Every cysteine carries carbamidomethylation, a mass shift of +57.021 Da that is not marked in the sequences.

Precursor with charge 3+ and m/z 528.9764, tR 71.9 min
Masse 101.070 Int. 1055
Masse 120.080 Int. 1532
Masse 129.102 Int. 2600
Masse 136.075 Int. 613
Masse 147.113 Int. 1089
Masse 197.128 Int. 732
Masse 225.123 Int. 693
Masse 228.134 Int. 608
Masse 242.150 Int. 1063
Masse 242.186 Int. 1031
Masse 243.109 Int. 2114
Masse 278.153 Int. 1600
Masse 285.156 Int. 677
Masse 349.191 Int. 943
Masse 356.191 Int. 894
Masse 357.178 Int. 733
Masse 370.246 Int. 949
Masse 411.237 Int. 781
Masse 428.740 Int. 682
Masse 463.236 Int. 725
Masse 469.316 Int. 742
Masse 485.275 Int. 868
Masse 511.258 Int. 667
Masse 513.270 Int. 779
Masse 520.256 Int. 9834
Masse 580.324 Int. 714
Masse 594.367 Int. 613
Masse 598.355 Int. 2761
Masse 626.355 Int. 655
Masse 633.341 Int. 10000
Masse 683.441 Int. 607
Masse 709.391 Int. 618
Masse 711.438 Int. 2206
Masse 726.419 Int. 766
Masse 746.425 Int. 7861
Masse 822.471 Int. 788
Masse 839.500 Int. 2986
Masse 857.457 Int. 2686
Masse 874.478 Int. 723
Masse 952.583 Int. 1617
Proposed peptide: LKQVELQLLGNAMK, probability 99%
Molecular formula: C70H125N19O20S
Precursor mass error: +0.3 ppm
Matched intensity: 86%
Backbone bonds with an ion: 12 of 13
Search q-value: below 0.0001
Source protein: Uncharacterized protein (TGME49_309600, A0A125YR84)
Organism: Toxoplasma gondii
Stretches of unproven order: L1-K2
Matched peaks: 101.070 imm Q | 129.102 y(1)-H2O | 147.113 y(1) | 228.134 int QV | 242.150 int LQ | 242.186 b(2) | 243.109 int GNA | 278.153 y(2) | 285.156 int LGN | 349.191 y(3) | 356.191 int LGNA | 357.178 int QVE | 370.246 b(3) | 463.236 y(4) | 469.316 b(4) | 485.275 int KQVE | 520.256 y(5) | 598.355 b(5) | 633.341 y(6) | 683.441 a(6) | 711.438 b(6) | 746.425 y(7) | 822.471 b(7)-NH3 | 839.500 b(7) | 857.457 y(8)-NH3 | 874.478 y(8) | 952.583 b(8)

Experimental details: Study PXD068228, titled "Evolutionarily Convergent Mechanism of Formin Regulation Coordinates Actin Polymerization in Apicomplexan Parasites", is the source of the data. The sample originates from Toxoplasma gondii ME49. Conditions of this sample: strain: ME49; extract: in-gel tryptic digest. Protein digestion was performed with trypsin. Measurements were performed with Orbitrap Eclipse as the instrument.